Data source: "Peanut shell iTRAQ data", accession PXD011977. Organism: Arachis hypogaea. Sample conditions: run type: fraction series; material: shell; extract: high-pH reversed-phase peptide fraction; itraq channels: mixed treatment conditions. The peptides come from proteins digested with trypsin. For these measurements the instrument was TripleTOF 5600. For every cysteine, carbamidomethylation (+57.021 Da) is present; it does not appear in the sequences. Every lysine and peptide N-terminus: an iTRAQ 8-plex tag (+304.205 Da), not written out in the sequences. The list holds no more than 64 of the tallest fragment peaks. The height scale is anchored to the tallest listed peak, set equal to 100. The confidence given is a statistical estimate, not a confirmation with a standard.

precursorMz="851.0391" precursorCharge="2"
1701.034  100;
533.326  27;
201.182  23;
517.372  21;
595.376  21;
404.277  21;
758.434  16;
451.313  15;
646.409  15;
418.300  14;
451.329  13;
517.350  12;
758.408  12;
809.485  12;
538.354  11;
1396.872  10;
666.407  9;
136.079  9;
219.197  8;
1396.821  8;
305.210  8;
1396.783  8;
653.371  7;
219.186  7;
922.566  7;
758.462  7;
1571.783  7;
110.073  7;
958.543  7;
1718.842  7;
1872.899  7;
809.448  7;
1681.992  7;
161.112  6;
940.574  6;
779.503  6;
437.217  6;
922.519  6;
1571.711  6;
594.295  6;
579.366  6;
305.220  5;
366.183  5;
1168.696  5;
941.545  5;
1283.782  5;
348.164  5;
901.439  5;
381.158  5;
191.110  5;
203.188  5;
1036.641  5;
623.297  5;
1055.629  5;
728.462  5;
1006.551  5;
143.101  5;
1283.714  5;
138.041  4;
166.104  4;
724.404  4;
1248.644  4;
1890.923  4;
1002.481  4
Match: LDLYLLSQK (confident, 99%)
Modified residues: only the fixed ones | Error: +17.8 ppm | Explained intensity: 18% | Bond coverage: 8 of 8 | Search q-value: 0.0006 | Neutral mass: 1700.064 Da
Assigned peaks: 533.326: b2, 451.313: y1, 646.409: b3, 418.300: b1, 809.485: b4, 666.407: y3, 922.566: b5, 779.503: y4, 579.366: y2, 1055.629: y6